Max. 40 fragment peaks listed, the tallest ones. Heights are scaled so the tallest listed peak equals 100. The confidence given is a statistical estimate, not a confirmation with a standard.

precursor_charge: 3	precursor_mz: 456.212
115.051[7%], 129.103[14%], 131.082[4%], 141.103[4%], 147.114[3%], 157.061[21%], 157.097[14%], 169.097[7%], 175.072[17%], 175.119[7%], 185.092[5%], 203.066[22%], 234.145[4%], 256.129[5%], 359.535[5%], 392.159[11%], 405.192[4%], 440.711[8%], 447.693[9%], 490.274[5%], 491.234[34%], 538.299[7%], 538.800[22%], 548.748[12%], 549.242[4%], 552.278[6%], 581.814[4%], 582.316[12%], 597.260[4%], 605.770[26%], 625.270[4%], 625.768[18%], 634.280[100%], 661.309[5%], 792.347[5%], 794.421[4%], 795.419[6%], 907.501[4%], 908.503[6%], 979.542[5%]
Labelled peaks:
* 175.119 = y1
* 405.192 = y6 2+
* 440.711 = y7 2+
* 491.234 = y8 2+
* 548.748 = y9 2+
* 605.770 = y10 2+
* 634.280 = y11 2+
* 157.097 = b2
* 661.309 = y5-NH3
* 792.347 = y6-NH3
* 597.260 = y10-NH3 2+
* 625.270 = y11-H2O 2+
* 625.768 = y11-NH3 2+
* 129.103 = a2
Candidate sequences:
* VGNDTAMEMSRR (secure, 99%)
Elemental formula: C52H91N19O20S2; Intensity explained: 55%; From protein: Cysteine synthase (cysK, P63870); Protein positions: 245-256; Observed mass: 1365.614 Da

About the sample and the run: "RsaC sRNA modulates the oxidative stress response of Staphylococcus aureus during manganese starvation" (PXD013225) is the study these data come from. The sample was obtained from Staphylococcus aureus. Sample details: material: cytoplasmic proteins; method: label-free nanoLC-MS/MS. Proteolysis: trypsin.